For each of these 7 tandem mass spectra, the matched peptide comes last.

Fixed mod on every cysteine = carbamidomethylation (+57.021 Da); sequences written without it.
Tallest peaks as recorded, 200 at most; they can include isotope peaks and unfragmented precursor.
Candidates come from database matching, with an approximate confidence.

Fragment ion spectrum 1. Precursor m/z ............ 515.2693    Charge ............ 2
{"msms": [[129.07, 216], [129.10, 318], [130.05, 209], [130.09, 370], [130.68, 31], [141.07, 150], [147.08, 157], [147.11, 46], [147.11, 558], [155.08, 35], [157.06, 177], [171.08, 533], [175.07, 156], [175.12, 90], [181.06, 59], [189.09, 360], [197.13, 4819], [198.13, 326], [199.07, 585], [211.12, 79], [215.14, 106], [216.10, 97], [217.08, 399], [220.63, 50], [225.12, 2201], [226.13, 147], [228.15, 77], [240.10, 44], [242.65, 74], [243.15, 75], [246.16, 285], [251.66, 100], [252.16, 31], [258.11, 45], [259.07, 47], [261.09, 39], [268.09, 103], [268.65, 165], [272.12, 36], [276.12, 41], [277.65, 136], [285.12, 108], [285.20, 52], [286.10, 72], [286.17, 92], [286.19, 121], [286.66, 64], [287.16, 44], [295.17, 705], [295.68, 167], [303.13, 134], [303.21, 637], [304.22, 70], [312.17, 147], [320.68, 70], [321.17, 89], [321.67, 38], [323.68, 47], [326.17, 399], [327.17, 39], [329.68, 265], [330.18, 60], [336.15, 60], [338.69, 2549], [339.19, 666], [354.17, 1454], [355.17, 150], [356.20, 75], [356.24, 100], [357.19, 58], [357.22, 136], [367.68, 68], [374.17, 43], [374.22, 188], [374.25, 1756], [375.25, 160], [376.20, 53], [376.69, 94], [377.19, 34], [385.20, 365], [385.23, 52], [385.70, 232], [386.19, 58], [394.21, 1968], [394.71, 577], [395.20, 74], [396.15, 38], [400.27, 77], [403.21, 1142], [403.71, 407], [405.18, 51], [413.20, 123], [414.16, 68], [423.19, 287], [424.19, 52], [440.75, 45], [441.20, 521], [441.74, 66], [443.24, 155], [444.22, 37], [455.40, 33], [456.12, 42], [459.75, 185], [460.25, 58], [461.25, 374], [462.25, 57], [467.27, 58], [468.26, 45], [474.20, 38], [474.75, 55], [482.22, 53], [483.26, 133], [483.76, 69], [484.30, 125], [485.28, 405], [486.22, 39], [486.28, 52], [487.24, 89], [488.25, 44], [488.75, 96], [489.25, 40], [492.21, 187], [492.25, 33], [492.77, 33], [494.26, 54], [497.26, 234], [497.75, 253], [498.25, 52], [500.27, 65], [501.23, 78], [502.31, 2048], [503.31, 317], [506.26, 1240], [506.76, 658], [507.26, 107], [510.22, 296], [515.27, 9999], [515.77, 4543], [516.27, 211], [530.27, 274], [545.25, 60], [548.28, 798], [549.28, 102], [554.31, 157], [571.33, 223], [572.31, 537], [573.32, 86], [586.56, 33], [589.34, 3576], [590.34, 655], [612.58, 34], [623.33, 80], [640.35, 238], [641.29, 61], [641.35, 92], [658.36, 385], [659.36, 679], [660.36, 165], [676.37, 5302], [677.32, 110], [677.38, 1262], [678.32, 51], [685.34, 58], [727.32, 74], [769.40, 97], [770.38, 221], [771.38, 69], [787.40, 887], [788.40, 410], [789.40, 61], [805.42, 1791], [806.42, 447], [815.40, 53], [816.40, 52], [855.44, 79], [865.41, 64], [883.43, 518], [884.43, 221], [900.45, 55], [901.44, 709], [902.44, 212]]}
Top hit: (-17.03)-QLESSQARK
Assignment confidence: very high, 99%
Peaks accounted for: 129.10 y1-H2O+, 130.09 y1-NH3+, 147.08 int SS-CO, 147.11 y1+, 157.06 int SS-H2O, 175.07 int SS, 189.09 int ES-CO, 197.13 a2+, 198.13 a2+ iso1, 199.07 int ES-H2O, 216.10 int SQ, 217.08 int ES, 225.12 b2+, 226.13 b2+ iso1, 228.15 int AR, 243.15 y4-NH3++, 251.66 y4++, 252.16 y4++ iso1, 285.12 int SSQ-H2O, 285.20 y2-H2O+, 286.17 y5-H2O++, 286.19 y2-NH3+, 286.66 y5-NH3++, 287.16 y5-NH3++ iso1, 295.17 y5++, 295.68 y5++ iso1, 303.13 int SSQ, 303.21 y2+, 304.22 y2+ iso1, 326.17 a3+, 327.17 a3+ iso1, 329.68 y6-H2O++, 336.15 b3-H2O+, 338.69 y6++, 339.19 y6++ iso1, 354.17 b3+, 355.17 b3+ iso1, 356.20 int QAR, 356.24 y3-H2O+, 357.22 y3-NH3+, 374.17 int SSQA, 374.25 y3+, 375.25 y3+ iso1, 394.21 y7-H2O++, 394.71 y7-H2O++ iso1, 403.21 y7++, 403.71 y7++ iso1, 413.20 a4+, 423.19 b4-H2O+, 424.19 b4-H2O+ iso1, 441.20 b4+, 443.24 int SQAR, 459.75 y8++, 460.25 y8++ iso1, 484.30 y4-H2O+, 485.28 y4-NH3+, 486.28 y4-NH3+ iso1, 502.31 y4+, 503.31 y4+ iso1, 506.26 precursor-H2O++, 506.76 precursor-H2O++ iso1, 510.22 b5-H2O+, 515.27 precursor++, 515.77 precursor++ iso1, 516.27 precursor++ iso2, 571.33 y5-H2O+, 572.31 y5-NH3+, 573.32 y5-NH3+ iso1, 589.34 y5+, 590.34 y5+ iso1, 658.36 y6-H2O+, 676.37 y6+, 677.38 y6+ iso1, 727.32 b7+, 787.40 y7-H2O+, 788.40 y7-H2O+ iso1, 805.42 y7+, 806.42 y7+ iso1, 855.44 a8+, 865.41 b8-H2O+, 883.43 b8+, 884.43 b8+ iso1

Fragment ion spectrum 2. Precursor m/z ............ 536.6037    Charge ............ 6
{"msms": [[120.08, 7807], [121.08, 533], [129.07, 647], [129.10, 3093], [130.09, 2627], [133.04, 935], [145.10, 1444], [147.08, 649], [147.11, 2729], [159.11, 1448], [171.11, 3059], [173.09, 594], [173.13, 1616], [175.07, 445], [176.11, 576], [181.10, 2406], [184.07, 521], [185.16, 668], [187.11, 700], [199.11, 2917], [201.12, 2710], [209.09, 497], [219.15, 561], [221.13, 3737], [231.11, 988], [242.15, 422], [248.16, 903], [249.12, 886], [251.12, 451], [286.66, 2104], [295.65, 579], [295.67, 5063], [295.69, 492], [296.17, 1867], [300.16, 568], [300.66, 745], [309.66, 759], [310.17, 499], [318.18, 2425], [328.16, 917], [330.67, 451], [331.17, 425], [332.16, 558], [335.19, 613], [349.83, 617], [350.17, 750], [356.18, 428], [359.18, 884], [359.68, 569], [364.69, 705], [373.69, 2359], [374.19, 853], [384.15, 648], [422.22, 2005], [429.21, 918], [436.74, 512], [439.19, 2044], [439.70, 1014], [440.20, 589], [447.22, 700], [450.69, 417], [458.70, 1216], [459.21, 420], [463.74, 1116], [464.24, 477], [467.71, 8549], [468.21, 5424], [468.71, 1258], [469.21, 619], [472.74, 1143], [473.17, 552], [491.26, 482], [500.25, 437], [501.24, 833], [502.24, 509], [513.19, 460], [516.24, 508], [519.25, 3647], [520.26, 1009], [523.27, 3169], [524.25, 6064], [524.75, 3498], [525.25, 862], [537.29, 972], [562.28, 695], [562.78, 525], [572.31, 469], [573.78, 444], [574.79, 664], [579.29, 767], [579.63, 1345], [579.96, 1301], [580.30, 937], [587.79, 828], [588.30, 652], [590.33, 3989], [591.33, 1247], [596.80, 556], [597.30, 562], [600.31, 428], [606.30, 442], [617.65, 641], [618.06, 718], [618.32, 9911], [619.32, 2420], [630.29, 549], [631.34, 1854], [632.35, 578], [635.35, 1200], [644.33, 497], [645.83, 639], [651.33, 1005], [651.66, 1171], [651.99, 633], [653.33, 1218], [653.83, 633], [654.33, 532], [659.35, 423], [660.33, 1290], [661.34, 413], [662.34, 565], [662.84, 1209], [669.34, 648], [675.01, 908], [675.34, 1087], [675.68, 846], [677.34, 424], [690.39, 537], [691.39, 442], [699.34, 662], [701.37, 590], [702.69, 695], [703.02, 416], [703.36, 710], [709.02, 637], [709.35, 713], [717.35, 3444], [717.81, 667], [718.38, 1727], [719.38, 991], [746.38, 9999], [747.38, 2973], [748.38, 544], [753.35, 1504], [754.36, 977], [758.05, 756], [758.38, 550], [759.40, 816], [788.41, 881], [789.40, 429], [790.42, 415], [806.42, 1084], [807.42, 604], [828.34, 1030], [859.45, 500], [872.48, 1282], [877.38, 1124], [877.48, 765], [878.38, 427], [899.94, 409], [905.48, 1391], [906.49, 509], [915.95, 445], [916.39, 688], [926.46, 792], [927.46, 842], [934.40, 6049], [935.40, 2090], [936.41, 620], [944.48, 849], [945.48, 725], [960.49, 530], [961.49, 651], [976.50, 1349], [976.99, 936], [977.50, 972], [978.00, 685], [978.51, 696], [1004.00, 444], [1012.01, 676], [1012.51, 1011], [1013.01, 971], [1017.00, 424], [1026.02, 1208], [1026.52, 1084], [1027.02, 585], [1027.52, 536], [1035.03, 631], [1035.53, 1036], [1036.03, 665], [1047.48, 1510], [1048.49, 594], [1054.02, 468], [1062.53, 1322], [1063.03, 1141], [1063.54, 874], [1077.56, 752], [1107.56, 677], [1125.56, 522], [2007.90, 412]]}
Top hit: SSRTSVQPTFTASQYRALSVLGCGHTSSTK
Assignment confidence: very high, 99%
Peaks accounted for: 120.08 Imm-F, 121.08 Imm-F iso1, 129.10 y1-H2O+, 130.09 y1-NH3+, 133.04 Imm-C(cam), 145.10 int TA-CO, 147.08 a2+, 147.11 y1+, 159.11 int SV-CO, 171.11 int LG, 173.09 int TA, 173.13 int LS-CO, 175.07 b2+, 181.10 int PT-H2O, 187.11 int SV, 199.11 int PT, 201.12 int LS, 221.13 int TF-CO, 231.11 int TF-H2O, 248.16 y2+, 249.12 int TF, 251.12 b5-H2O++, 300.66 b6-H2O++, 309.66 b6++, 310.17 b6++ iso1, 330.67 y6++, 335.19 y3+, 349.83 y10+++, 350.17 y7-H2O++, 359.18 y7++, 359.68 y7++ iso1, 364.69 b7-H2O++, 373.69 b7++, 374.19 b7++ iso1, 422.22 y4+, 439.19 y8++, 439.70 y8++ iso1, 440.20 y8++ iso2, 447.22 int PTFT, 458.70 y9-H2O++, 463.74 b9-H2O++, 464.24 b9-H2O++ iso1, 467.71 y9++, 468.21 y9++ iso1, 468.71 y9++ iso2, 469.21 y9++ iso3, 472.74 b9++, 491.26 a5+, 501.24 b5-H2O+, 519.25 b5+, 520.26 b5+ iso1, 523.27 y5+, 524.25 y10++, 524.75 y10++ iso1, 525.25 y10++ iso2, 573.78 y11++, 579.63 y16+++, 579.96 y16+++ iso1, 580.30 y16+++ iso2, 587.79 b11-H2O++, 590.33 a6+, 591.33 a6+ iso1, 596.80 b11++, 597.30 b11++ iso1, 600.31 b6-H2O+, 618.32 b6+, 619.32 b6+ iso1, 651.33 y18+++, 651.66 y18+++ iso1, 651.99 y18+++ iso2, 660.33 y6+, 661.34 y6+ iso1, 675.01 y19+++, 675.34 y19+++ iso1, 675.68 y19+++ iso2, 699.34 y7-H2O+, 717.35 y7+, 746.38 b7+, 747.38 b7+ iso1, 748.38 b7+ iso2, 877.38 y8+, 878.38 y8+ iso1, 916.39 y9-H2O+, 926.46 b9-H2O+, 927.46 b9-NH3+, 934.40 y9+, 944.48 b9+, 945.48 b9+ iso1, 976.50 y18++, 1012.01 y19++, 1012.51 y19++ iso1, 1013.01 y19++ iso2, 1026.02 b19-H2O++, 1026.52 b19-H2O++ iso1, 1027.02 b19-H2O++ iso2, 1027.52 b19-H2O++ iso3, 1035.03 b19++, 1035.53 b19++ iso1, 1036.03 b19++ iso2, 1047.48 y10+, 1048.49 y10+ iso1, 1054.02 y20-NH3++, 1062.53 y20++, 1063.03 y20++ iso1, 1063.54 y20++ iso2

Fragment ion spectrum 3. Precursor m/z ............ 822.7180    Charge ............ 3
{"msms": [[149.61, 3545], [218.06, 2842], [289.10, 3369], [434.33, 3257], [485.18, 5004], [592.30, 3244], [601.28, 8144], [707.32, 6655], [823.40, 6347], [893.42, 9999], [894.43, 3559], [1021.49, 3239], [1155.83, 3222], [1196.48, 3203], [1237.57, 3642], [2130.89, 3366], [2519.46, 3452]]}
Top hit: CGANVVVSDTNLNTQSVDMWQK
Assignment confidence: high, 90%
Peaks accounted for: 218.06 b2+, 289.10 b3+, 485.18 b5-NH3+, 592.30 y4+, 601.28 b6+, 707.32 y5+, 893.42 y7+, 1021.49 y8+

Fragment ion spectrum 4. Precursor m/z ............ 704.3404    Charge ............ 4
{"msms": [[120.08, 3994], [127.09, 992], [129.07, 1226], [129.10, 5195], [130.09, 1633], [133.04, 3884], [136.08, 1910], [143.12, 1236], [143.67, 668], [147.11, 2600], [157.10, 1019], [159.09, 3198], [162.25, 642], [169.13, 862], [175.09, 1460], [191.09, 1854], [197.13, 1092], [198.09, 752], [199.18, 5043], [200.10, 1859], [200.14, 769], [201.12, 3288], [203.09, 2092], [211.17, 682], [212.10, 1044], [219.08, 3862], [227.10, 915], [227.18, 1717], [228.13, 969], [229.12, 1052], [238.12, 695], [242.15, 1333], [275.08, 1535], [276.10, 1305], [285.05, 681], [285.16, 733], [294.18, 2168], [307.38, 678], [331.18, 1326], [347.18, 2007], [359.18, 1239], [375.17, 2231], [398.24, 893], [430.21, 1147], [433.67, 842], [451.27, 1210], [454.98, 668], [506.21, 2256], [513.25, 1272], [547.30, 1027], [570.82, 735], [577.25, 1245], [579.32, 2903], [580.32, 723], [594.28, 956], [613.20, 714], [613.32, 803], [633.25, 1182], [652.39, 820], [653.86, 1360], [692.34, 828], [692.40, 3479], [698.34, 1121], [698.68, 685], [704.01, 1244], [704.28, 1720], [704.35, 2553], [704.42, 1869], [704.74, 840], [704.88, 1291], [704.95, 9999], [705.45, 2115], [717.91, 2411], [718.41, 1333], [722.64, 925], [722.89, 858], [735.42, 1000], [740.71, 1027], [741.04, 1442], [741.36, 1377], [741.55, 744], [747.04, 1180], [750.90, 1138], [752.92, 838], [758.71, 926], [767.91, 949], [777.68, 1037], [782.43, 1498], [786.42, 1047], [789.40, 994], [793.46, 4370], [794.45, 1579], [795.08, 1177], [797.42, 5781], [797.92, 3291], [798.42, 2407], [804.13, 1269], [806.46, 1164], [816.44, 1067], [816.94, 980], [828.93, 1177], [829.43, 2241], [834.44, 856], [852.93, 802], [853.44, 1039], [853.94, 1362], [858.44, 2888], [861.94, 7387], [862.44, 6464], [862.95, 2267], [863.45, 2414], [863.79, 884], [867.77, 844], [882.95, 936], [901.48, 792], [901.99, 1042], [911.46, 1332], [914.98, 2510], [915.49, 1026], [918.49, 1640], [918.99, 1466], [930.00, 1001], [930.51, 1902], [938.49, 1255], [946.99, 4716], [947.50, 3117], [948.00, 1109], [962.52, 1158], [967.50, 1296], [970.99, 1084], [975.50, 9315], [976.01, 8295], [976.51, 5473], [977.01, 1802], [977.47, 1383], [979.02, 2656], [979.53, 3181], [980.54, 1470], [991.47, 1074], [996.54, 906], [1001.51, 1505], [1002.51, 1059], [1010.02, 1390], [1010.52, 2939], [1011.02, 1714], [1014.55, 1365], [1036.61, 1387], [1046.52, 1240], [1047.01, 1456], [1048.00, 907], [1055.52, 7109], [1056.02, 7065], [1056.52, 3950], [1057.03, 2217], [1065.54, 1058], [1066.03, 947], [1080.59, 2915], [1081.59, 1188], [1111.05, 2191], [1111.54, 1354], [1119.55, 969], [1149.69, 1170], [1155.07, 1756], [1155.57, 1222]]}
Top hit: M(+15.99)AGVMAQCGGLECMLNRLAGIRDFK
Assignment confidence: high, 95%
Peaks accounted for: 120.08 Imm-F, 129.10 y1-H2O+, 130.09 y1-NH3+, 133.04 Imm-C(cam), 147.11 y1+, 191.09 a2+, 212.10 b3-CH4SO+, 219.08 b2+, 228.13 int AGV, 242.15 int LAG, 275.08 int CGG, 276.10 b3+, 294.18 y2+, 347.18 a4+, 359.18 int MLN, 375.17 b4+, 430.21 int VMAQ, 451.27 y8-H2O++, 506.21 b5+, 513.25 b6-CH4SO+, 547.30 y4-H2O+, 577.25 b6+, 735.42 y6+, 797.42 y13++, 797.92 y13++ iso1, 798.42 y13++ iso2, 806.46 y7+, 852.93 y14-H2O++, 853.44 y14-H2O++ iso1, 853.94 y14-H2O++ iso2, 861.94 y14++, 862.44 y14++ iso1, 862.95 y14++ iso2, 863.45 y14++ iso3, 918.49 y15++, 918.99 y15++ iso1, 938.49 y16-NH3++, 946.99 y16++, 947.50 y16++ iso1, 948.00 y16++ iso2, 975.50 y17++, 976.01 y17++ iso1, 976.51 y17++ iso2, 977.01 y17++ iso3, 1046.52 y18-H2O++, 1047.01 y18-NH3++, 1055.52 y18++, 1056.02 y18++ iso1, 1056.52 y18++ iso2, 1057.03 y18++ iso3, 1111.05 y19-NH3++, 1111.54 y19-NH3++ iso1, 1119.55 y19++, 1155.07 y20++, 1155.57 y20++ iso1

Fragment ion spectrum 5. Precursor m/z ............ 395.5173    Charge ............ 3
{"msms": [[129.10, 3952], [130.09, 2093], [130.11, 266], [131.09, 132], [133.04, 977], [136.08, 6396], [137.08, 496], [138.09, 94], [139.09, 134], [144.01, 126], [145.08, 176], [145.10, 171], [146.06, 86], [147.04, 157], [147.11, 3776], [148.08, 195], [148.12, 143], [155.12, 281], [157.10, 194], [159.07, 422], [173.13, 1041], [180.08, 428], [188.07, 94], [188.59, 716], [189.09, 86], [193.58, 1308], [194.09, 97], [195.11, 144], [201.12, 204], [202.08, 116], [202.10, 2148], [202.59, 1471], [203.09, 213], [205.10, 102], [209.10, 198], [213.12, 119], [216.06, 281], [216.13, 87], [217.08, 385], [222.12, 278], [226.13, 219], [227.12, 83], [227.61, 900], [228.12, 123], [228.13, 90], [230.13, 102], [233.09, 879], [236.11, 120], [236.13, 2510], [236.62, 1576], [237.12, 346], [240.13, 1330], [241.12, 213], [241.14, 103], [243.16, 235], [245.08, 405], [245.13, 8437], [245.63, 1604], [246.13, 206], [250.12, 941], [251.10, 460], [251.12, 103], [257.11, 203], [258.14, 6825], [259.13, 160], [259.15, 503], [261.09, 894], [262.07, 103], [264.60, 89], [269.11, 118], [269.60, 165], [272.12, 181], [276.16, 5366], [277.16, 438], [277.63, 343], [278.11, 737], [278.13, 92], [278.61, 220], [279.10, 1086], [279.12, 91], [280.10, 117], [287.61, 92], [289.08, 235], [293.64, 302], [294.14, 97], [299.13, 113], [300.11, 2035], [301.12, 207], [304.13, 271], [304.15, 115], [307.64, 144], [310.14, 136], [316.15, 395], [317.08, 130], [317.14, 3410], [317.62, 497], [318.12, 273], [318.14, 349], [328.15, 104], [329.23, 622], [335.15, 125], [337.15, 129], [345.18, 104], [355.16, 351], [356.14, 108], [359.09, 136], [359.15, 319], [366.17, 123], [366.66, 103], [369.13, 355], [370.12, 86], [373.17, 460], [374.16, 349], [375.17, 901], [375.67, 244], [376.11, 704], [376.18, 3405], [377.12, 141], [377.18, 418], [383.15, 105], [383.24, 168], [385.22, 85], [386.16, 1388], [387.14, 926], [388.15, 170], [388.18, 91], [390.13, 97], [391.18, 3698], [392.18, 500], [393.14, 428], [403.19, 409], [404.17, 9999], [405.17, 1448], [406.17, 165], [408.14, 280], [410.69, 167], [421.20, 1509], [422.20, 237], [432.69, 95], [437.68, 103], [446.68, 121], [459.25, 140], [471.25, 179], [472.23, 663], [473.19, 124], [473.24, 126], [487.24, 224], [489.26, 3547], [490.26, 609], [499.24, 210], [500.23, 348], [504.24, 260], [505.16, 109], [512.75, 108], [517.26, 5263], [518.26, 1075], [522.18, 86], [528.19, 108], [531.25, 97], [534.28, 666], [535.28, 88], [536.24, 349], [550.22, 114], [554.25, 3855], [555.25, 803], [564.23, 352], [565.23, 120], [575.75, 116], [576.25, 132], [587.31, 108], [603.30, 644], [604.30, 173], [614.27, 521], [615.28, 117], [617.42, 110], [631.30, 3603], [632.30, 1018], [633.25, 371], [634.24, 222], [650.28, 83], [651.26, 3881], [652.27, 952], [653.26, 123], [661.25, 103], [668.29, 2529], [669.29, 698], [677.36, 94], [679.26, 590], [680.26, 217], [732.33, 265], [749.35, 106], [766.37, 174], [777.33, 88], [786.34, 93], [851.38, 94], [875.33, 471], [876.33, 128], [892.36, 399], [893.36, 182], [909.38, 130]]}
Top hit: CRSINYDEK
Assignment confidence: very high, 99%
Peaks accounted for: 129.10 y1-H2O+, 130.09 y1-NH3+, 130.11 y1-H2O+ iso1, 131.09 y1-NH3+ iso1, 133.04 a1+, 136.08 Imm-Y, 137.08 Imm-Y iso1, 147.11 y1+, 148.12 y1+ iso1, 159.07 b2++, 173.13 int SI-CO, 193.58 b3-H2O++, 194.09 b3-H2O++ iso1, 201.12 int SI, 202.59 b3++, 203.09 b3++ iso1, 217.08 int DE-CO, 228.13 int IN, 245.08 int DE, 250.12 int NY-CO, 251.10 int YD-CO, 251.12 int NY-CO iso1, 258.14 y2-H2O+, 259.13 b4++, 259.15 y2-H2O+ iso1, 269.11 y4-NH3++, 276.16 y2+, 277.16 y2+ iso1, 277.63 y4++, 278.11 int NY, 278.13 y4++ iso1, 279.10 int YD, 280.10 int YD iso1, 299.13 b2-H2O+, 300.11 b2-NH3+, 301.12 b2-NH3+ iso1, 307.64 b5-NH3++, 316.15 b5++, 317.14 b2+, 318.14 b2+ iso1, 373.17 y3-H2O+, 374.16 y3-NH3+, 376.18 a3+, 377.18 a3+ iso1, 386.16 b3-H2O+, 387.14 b3-NH3+, 388.15 b3-NH3+ iso1, 390.13 int YDE-H2O, 391.18 y3+, 392.18 y3+ iso1, 393.14 int NYD, 404.17 b3+, 405.17 b3+ iso1, 408.14 int YDE, 446.68 b7-NH3++, 489.26 a4+, 490.26 a4+ iso1, 499.24 b4-H2O+, 500.23 b4-NH3+, 504.24 y8-NH3++, 512.75 y8++, 517.26 b4+, 518.26 b4+ iso1, 522.18 int NYDE, 536.24 y4-H2O+, 554.25 y4+, 555.25 y4+ iso1, 603.30 a5+, 604.30 a5+ iso1, 614.27 b5-NH3+, 615.28 b5-NH3+ iso1, 631.30 b5+, 632.30 b5+ iso1, 650.28 y5-H2O+, 651.26 y5-NH3+, 652.27 y5-NH3+ iso1, 653.26 y5-NH3+ iso2, 668.29 y5+, 669.29 y5+ iso1, 777.33 b6-NH3+, 851.38 y7-NH3+, 892.36 b7-NH3+, 893.36 b7-NH3+ iso1, 909.38 b7+

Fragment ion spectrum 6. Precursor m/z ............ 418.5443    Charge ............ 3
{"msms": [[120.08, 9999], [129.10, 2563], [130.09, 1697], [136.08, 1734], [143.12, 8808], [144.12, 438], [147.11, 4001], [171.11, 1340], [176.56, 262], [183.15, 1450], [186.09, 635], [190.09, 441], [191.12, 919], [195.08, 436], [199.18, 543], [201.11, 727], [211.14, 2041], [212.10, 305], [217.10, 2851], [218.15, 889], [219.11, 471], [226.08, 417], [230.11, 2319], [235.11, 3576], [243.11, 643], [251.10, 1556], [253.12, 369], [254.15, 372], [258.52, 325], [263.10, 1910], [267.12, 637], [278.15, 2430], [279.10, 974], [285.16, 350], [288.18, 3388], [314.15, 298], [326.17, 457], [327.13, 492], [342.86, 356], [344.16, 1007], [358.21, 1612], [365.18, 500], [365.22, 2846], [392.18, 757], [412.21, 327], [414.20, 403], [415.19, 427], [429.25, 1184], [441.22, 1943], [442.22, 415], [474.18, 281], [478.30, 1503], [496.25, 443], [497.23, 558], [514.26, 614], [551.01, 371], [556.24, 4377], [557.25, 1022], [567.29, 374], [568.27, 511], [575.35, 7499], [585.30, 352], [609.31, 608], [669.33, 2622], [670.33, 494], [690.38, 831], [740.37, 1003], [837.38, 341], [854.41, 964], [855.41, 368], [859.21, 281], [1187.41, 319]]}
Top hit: GITQNALDYMK
Assignment confidence: very high, 99%
Peaks accounted for: 129.10 y1-H2O+, 130.09 y1-NH3+, 136.08 Imm-Y, 143.12 a2+, 144.12 a2+ iso1, 147.11 y1+, 171.11 b2+, 254.15 b3-H2O+, 278.15 y2+, 314.15 int QNA, 344.16 int TQN, 392.18 int LDY, 414.20 int NALD, 415.19 int TQNA, 441.22 y3+, 442.22 y3+ iso1, 496.25 b5-H2O+, 497.23 b5-NH3+, 514.26 b5+, 556.24 y4+, 557.25 y4+ iso1, 567.29 b6-H2O+, 568.27 b6-NH3+, 585.30 b6+, 669.33 y5+, 670.33 y5+ iso1, 740.37 y6+, 837.38 y7-NH3+, 854.41 y7+, 855.41 y7+ iso1

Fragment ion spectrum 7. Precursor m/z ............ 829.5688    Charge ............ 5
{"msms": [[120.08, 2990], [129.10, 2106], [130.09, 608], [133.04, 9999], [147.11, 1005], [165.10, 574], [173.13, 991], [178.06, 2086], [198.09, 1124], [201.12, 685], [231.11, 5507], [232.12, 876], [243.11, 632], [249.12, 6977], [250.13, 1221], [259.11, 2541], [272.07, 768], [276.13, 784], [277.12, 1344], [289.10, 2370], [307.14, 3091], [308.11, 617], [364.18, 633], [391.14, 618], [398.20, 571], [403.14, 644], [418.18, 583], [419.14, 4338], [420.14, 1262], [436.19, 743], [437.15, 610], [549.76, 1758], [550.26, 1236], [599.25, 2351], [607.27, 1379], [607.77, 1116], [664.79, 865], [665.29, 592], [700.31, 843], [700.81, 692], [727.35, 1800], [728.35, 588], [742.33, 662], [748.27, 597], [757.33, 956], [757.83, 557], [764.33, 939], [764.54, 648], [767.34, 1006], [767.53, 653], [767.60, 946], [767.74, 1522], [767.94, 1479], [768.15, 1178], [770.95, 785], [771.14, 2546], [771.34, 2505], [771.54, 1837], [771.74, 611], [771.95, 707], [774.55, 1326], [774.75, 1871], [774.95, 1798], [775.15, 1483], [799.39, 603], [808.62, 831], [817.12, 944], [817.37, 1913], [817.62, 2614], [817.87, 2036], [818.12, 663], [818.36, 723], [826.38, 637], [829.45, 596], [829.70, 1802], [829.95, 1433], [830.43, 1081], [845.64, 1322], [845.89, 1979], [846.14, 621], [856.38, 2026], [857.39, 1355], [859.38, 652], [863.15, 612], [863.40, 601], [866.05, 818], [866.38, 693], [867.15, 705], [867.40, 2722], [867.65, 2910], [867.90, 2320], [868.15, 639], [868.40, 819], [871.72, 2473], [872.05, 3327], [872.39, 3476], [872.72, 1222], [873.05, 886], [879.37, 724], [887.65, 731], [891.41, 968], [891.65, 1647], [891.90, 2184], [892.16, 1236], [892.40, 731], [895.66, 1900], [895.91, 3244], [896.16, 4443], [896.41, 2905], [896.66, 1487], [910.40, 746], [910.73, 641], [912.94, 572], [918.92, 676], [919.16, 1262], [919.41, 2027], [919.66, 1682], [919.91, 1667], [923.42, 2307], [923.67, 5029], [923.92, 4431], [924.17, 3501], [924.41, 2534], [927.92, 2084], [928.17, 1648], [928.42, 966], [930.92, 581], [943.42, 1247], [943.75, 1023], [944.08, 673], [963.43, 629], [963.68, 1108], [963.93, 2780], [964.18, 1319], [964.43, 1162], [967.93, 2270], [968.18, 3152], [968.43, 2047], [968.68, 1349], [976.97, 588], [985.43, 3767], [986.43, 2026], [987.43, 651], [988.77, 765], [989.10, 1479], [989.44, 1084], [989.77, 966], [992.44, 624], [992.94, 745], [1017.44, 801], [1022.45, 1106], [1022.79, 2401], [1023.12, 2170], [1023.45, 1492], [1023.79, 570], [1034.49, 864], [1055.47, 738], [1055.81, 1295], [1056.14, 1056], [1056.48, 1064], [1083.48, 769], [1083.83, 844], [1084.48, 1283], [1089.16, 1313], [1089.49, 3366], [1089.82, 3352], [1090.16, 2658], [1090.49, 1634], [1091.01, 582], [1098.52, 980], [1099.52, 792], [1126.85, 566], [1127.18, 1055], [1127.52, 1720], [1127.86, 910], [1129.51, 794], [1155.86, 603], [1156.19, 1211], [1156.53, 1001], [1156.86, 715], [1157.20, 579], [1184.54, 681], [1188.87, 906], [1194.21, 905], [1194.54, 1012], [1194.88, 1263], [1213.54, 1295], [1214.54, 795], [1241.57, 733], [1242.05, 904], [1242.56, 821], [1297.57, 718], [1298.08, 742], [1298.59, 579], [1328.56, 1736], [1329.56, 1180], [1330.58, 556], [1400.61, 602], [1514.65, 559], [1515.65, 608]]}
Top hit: EFCQNSITVTHVDKRDDDNLNENADDIEEKYECK
Assignment confidence: very high, 99%
Peaks accounted for: 120.08 Imm-F, 129.10 y1-H2O+, 130.09 y1-NH3+, 133.04 Imm-C(cam), 147.11 y1+, 249.12 a2+, 250.13 a2+ iso1, 259.11 b2-H2O+, 277.12 b2+, 307.14 y2+, 364.18 y5++, 403.14 int CQN, 418.18 y3-H2O+, 419.14 b3-H2O+, 420.14 b3-H2O+ iso1, 436.19 y3+, 437.15 b3+, 549.76 y8++, 550.26 y8++ iso1, 599.25 y4+, 607.27 y9++, 607.77 y9++ iso1, 664.79 y10++, 665.29 y10++ iso1, 700.31 y11++, 700.81 y11++ iso1, 727.35 y5+, 728.35 y5+ iso1, 748.27 b6-H2O+, 757.33 y12++, 757.83 y12++ iso1, 856.38 y6+, 857.39 y6+ iso1, 871.72 y21+++, 872.05 y21+++ iso1, 872.39 y21+++ iso2, 872.72 y21+++ iso3, 879.37 b7+, 985.43 y7+, 986.43 y7+ iso1, 987.43 y7+ iso2, 988.77 y24+++, 989.10 y24+++ iso1, 989.44 y24+++ iso2, 989.77 y24+++ iso3, 992.44 y16++, 992.94 y16++ iso1, 1022.45 y25+++, 1022.79 y25+++ iso1, 1023.12 y25+++ iso2, 1023.45 y25+++ iso3, 1055.47 y26+++, 1055.81 y26+++ iso1, 1056.14 y26+++ iso2, 1056.48 y26+++ iso3, 1089.16 y27+++, 1089.49 y27+++ iso1, 1089.82 y27+++ iso2, 1090.16 y27+++ iso3, 1098.52 y8+, 1099.52 y8+ iso1, 1126.85 y28+++, 1127.18 y28+++ iso1, 1127.52 y28+++ iso2, 1127.86 y28+++ iso3, 1155.86 y29+++, 1156.19 y29+++ iso1, 1156.53 y29+++ iso2, 1156.86 y29+++ iso3, 1213.54 y9+, 1214.54 y9+ iso1, 1328.56 y10+, 1329.56 y10+ iso1, 1330.58 y10+ iso2, 1514.65 b13-NH3+, 1515.65 b13-NH3+ iso1

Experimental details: Enzyme: trypsin. Setup: Orbitrap Exploris 480, HCD.